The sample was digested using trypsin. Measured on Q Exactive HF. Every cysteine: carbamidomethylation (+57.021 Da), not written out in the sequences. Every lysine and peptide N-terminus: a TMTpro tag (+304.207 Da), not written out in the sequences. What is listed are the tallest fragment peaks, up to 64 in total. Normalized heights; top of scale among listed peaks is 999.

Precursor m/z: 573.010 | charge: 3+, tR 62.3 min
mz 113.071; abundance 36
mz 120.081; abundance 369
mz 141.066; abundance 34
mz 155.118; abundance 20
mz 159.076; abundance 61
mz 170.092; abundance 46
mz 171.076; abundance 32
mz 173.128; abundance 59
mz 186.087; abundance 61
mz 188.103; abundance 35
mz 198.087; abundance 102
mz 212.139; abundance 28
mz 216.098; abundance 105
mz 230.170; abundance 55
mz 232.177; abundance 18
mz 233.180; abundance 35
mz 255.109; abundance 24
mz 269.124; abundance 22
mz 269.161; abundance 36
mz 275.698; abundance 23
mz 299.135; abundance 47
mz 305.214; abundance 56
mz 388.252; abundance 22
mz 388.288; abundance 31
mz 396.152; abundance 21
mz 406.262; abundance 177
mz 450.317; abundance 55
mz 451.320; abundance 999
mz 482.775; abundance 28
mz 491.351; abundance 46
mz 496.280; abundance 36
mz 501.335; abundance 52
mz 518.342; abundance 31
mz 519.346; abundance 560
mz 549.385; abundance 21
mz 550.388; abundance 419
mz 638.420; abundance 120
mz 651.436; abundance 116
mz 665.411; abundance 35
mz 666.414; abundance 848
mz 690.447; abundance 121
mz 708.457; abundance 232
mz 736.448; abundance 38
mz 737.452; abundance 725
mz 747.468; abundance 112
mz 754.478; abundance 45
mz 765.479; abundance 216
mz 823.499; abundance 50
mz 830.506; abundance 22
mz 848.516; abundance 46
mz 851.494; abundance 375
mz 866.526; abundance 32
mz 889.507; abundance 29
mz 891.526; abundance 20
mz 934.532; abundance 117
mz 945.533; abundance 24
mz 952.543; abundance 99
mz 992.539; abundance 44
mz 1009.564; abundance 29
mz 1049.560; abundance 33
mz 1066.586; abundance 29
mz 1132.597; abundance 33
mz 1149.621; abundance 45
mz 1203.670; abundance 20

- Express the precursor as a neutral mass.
  Multiplying (m/z − 1.00728) by 3 gives a neutral mass of 1716.008 Da.

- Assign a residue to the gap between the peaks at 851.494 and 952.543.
  The distance between the peaks is 101.049, which fits the residue mass of threonine (T), 101.048.

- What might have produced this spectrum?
  1. TLFANTGGTVK, confident, 99%

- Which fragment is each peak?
  451.32: y1, 550.39: y2, 275.70: y2^2, 651.44: y3, 708.46: y4, 765.48: y5, 866.53: y6, 406.26: b1, 519.35: b2, 666.41: b3, 737.45: b4, 851.49: b5, 952.54: b6, 1009.56: b7, 1066.59: b8, 690.45: y4-H2O, 747.47: y5-H2O, 848.52: y6-H2O, 501.34: b2-H2O, 934.53: b6-H2O, 992.54: b7-NH3, 1049.56: b8-NH3, 1149.62: b9-H2O, 491.35: a2, 638.42: a3, 823.50: a5, 141.07: internal TG-H2O, 159.08: internal TG, 186.09: internal AN, 188.10: internal NT-CO, 198.09: internal NT-H2O, 216.10: internal NT, 120.08: imm(F), 305.21: whole tag

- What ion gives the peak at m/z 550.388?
  The m/z 550.388 peak is y2, meaning the last 2 residues (VK), charge 1+.

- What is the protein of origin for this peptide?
  Polypyrimidine tract-binding protein 2 (Ptbp2, Q66H20), residues 473 to 483.

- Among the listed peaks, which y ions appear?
  y1, y2, y3, y4, y5 and y6.